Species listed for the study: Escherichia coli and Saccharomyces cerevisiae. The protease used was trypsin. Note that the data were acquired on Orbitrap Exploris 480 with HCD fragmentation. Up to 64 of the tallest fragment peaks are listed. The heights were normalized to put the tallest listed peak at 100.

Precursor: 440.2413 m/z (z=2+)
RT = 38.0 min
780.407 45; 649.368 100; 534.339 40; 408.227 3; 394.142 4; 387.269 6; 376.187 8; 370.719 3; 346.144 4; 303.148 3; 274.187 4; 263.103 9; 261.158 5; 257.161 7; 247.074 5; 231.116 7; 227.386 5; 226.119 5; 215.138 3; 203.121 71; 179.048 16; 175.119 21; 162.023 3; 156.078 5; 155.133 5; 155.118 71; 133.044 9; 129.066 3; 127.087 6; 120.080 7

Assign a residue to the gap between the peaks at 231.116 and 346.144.
The separation is 115.028, consistent with aspartate (D) at residue mass 115.027.

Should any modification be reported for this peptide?
The answer is no.

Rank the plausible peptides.
VMDFLVR
Est. probability: 99%

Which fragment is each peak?
120.08 is immonium F, 175.12 is y(1), 203.12 is a(2), 231.12 is b(2), 247.07 is int(MD), 257.16 is y(2)-NH3, 261.16 is int(FL), 263.10 is int(DF), 274.19 is y(2), 346.14 is b(3), 376.19 is int(DFL), 387.27 is y(3), 394.14 is int(MDF), 534.34 is y(4), 649.37 is y(5), 780.41 is y(6)

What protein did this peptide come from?
Alpha-2-macroglobulin (yfhM, P76578, Escherichia coli), residues 1257 to 1263.

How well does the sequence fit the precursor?
By calculation the m/z is 440.2415, which means an error of -0.4 ppm.